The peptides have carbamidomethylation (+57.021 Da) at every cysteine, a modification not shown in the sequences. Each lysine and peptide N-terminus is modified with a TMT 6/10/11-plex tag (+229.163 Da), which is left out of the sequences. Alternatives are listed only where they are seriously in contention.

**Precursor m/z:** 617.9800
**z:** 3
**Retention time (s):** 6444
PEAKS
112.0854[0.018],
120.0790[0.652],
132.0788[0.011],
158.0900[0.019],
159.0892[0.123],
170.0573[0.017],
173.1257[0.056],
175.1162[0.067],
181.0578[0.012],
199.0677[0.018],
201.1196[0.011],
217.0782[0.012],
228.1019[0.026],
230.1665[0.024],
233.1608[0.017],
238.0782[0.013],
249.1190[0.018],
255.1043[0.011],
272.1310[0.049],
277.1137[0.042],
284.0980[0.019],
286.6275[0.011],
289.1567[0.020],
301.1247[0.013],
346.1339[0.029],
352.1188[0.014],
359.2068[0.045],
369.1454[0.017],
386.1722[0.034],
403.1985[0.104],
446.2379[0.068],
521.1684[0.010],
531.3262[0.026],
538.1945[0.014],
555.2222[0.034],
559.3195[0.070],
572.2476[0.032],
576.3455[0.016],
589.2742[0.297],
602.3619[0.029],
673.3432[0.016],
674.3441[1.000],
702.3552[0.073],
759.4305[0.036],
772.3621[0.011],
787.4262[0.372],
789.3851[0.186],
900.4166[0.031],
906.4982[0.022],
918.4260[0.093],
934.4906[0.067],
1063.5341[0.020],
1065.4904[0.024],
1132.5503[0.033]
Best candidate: ESLDLFESIWNNR
ID confidence: confident, 99%
Mods: only the fixed ones; Share of listed intensity explained: 93%; Cleavages seen: 12 of 12; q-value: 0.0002; From protein: Guanine nucleotide-binding protein G(olf) subunit alpha (Gnal, Q8CGK7); Location: 255-267; Organism: Mus musculus; Measured neutral mass: 1850.918 Da
Peak identities:
175.1162: y1
289.1567: y2
403.1985: y3
589.2742: y4
702.3552: y5
789.3851: y6
918.4260: y7
1065.4904: y8
359.2068: b1
446.2379: b2
559.3195: b3
674.3441: b4
787.4262: b5
934.4906: b6
1063.5341: b7
158.0900: y1-NH3
272.1310: y2-NH3
386.1722: y3-NH3
572.2476: y4-NH3
286.6275: y4-NH3^2
772.3621: y6-NH3
900.4166: y7-H2O
1132.5503: b8-H2O
531.3262: a3
759.4305: a5
906.4982: a6
173.1257: SL-CO internal
199.0677: ES-H2O internal
201.1196: SL internal
217.0782: ES internal
249.1190: FE-CO internal
277.1137: FE internal
301.1247: WN internal
112.0854: R-NH3 immonium
120.0790: F immonium
159.0892: W immonium
230.1665: tag ion

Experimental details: The sample comes from Mus musculus. Conditions of this sample: run type: fraction series; material: striatum; mixed conditions: vehicle + L-dopa and sitagliptin + L-dopa; fraction: fraction 05. The peptides result from digestion with trypsin. Peptides were fragmented with HCD and the spectra were recorded on Orbitrap Exploris 240.